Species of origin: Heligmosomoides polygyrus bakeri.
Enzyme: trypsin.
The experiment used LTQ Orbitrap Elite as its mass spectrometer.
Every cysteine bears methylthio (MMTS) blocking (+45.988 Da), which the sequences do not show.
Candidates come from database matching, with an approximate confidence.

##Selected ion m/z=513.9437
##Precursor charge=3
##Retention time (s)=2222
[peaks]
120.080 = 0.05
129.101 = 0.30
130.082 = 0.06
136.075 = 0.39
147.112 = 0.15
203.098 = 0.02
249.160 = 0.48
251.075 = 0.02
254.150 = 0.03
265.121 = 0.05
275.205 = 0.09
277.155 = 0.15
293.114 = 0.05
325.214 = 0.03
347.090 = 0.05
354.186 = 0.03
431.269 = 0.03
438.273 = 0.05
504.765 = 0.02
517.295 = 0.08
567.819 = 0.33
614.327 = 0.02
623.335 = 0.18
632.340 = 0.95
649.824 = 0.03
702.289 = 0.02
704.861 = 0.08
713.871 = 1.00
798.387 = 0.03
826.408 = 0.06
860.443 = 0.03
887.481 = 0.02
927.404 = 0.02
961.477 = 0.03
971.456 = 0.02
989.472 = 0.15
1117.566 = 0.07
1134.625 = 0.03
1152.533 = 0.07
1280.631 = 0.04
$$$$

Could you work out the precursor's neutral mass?
Using (m/z − 1.00728) × 3, the mass is 1538.809 Da.

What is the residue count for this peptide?
The peptide is 13 residues long.

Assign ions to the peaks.
147.112 [y1 +K], 275.205 [y2 +K], 438.273 [y3 +Y], 431.269 [y7²⁺], 517.295 [y9²⁺ +GD], 1134.625 [y10 +T], 567.819 [y10²⁺], 632.340 [y11²⁺ +E], 713.871 [y12²⁺ +Y], 277.155 [b2 +IY], 129.101 [y1-H2O], 623.335 [y11-H2O²⁺], 704.861 [y12-H2O²⁺], 249.160 [a2], 265.121 [internal YE-CO], 293.114 [internal YE], 136.075 [Imm-Y]

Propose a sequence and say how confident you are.
IYETGDRPAVYKK
Probability correct: 99%

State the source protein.
F-BAR domain-containing protein (HPBE_LOCUS9834, A0A3P7ZEG5), residues 1370 to 1382.

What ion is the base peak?
Assignment for m/z 713.871: y12²⁺, i.e. the last 12 residues (YETGDRPAVYKK), charge 2+.